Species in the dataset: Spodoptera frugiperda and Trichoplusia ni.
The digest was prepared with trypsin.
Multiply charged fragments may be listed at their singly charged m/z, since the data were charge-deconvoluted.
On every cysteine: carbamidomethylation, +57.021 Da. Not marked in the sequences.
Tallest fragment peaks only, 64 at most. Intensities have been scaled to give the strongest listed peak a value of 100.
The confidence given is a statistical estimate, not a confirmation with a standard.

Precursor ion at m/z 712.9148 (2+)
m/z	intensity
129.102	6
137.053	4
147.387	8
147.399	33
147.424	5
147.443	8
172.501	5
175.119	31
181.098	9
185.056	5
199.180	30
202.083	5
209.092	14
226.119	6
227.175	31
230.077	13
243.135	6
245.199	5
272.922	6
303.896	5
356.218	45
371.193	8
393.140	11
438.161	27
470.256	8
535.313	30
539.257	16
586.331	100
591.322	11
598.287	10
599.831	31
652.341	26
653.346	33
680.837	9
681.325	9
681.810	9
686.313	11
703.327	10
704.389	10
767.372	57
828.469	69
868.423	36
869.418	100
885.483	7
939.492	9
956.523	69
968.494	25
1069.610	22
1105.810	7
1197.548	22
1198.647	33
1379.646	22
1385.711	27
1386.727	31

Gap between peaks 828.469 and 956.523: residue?
Measured gap 128.054 versus residue mass 128.059: a match to glutamine (Q).

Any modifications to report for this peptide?
Negative.

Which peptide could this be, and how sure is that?
LLELQNKPSNIR (confidence 0.99)

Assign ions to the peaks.
- 175.119: y1
- 586.331: y5
- 828.469: y7
- 956.523: y8
- 1069.610: y9
- 535.313: y9^2+
- 1198.647: y10
- 599.831: y10^2+
- 227.175: b2
- 356.218: b3
- 939.492: y8-NH3
- 470.256: y8-NH3^2+
- 591.322: y10-NH3^2+
- 199.180: a2
- 202.083: internal-SN
- 243.135: internal-LE
- 371.193: internal-ELQ